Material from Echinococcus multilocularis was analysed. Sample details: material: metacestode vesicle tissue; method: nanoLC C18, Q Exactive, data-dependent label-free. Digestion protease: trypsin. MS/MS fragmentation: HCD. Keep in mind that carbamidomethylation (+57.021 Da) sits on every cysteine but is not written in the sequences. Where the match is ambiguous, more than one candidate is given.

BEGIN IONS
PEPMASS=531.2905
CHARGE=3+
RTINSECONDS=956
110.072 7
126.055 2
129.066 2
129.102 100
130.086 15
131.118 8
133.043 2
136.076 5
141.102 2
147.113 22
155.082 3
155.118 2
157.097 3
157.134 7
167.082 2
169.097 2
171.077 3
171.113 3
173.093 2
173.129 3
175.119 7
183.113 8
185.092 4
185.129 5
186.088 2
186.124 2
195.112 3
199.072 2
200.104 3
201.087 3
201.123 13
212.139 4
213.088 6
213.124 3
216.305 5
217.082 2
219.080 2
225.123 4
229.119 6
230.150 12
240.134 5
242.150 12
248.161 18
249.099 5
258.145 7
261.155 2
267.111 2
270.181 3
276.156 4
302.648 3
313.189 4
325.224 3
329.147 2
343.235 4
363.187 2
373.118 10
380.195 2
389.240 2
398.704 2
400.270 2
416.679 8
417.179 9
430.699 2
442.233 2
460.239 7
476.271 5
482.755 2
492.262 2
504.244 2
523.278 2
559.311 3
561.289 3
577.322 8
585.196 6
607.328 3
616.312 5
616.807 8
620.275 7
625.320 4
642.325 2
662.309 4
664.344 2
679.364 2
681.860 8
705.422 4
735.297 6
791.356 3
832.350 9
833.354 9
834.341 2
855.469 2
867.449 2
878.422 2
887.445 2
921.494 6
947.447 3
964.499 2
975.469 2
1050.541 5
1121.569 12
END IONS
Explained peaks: y1-H2O (129.10), y1-NH3 (130.09), y1 (147.11), b2-H2O (212.14), b2-NH3 (213.12), b2 (230.15), y2-H2O (258.15), y2 (276.16), internal-LQA (313.19), b3-H2O (325.22), internal-QAE (329.15), b3 (343.24), y3 (389.24), internal-LQAE (442.23), y4 (476.27), y5-H2O (559.31), y10^2+ (561.29), y5 (577.32), y11-H2O^2+ (616.31), y11-NH3^2+ (616.81), y11^2+ (625.32), y12^2+ (681.86), y6 (705.42), b8 (887.45), y8 (921.49), y9 (1050.54), y10 (1121.57)
Proposed peptide: TKLQAESEKTSLEK
Confidence in the match: almost certain
Mods: none | Calculated monoisotopic mass: 1590.8465 Da | Protein: Calcium binding mitochondrial carrier protein (EmuJ_001045600, A0A068YDT2) | Position in protein: 411-424 | Order taken from the database: T1-K2, S7-E8
Another precursor seems to contribute: LDPDCPDTK/2 at m/z 530.73, with b2 (229.12), y2 (248.16), y3 (363.19), y4 (460.24), y5 (620.28), y6 (735.30), y7 (832.35)